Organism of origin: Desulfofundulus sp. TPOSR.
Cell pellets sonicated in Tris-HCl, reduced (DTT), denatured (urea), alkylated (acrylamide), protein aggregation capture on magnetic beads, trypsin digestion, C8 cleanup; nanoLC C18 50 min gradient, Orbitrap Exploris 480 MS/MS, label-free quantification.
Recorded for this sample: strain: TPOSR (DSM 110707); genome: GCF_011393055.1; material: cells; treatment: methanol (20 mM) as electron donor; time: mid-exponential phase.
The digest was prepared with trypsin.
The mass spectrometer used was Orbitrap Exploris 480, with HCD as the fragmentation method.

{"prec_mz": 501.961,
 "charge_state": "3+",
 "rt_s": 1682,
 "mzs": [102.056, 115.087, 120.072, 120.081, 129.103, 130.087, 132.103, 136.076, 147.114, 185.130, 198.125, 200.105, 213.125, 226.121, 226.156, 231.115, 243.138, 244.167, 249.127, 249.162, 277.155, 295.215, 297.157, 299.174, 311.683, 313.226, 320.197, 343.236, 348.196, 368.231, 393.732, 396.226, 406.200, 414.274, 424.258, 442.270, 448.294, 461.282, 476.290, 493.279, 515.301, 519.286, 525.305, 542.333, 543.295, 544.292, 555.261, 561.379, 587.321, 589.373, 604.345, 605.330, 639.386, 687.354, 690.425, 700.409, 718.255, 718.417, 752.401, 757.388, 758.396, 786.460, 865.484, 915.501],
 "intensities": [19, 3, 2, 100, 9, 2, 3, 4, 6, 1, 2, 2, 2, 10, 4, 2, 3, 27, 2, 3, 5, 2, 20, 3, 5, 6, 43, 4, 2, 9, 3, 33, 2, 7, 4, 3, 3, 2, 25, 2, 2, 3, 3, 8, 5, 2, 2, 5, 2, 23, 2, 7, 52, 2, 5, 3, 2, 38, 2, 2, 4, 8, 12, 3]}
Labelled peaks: y1+ at 147.114, y2+ at 244.167, y3+ at 343.236, y4+ at 414.274, y5+ at 542.333, y6+ at 639.386, y6++ at 320.197, y7+ at 786.460, y7++ at 393.732, y8+ at 915.501, b3+ at 313.226, b4+ at 476.290, b5+ at 589.373, b6+ at 718.417, b7+ at 865.484, y1-H2O+ at 129.103, y1-NH3+ at 130.087, y2-H2O+ at 226.156, y5-NH3+ at 525.305, y6-NH3++ at 311.683, y10-H2O++ at 587.321, b3-H2O+ at 295.215, b6-H2O+ at 700.409, a4+ at 448.294, a5+ at 561.379, a6+ at 690.425, internal AI at 185.130, internal PQ-CO at 198.125, internal QA at 200.105, internal PQ at 226.121, internal IE at 243.138, internal IY-CO at 249.162, internal IY at 277.155, internal PQA at 297.157, internal QAV at 299.174, internal AIY at 348.196, internal PQAV at 396.226, internal YIE at 406.200, internal AIYI at 461.282, internal PQAVP at 493.279, internal IYIE at 519.286, Imm-E at 102.056, Imm-F at 120.081, Imm-Y at 136.076
First choice: KAIYIEFPQAVPK
Estimated confidence: confident
Mods: none; Chemical formula: C73H114N16O18; Calculated mass: 1502.8497 Da; Matched intensity: 90%; Bonds covered: 10 of 12; Precursor neutral mass: 1502.861 Da; Order taken from the database: K1-I3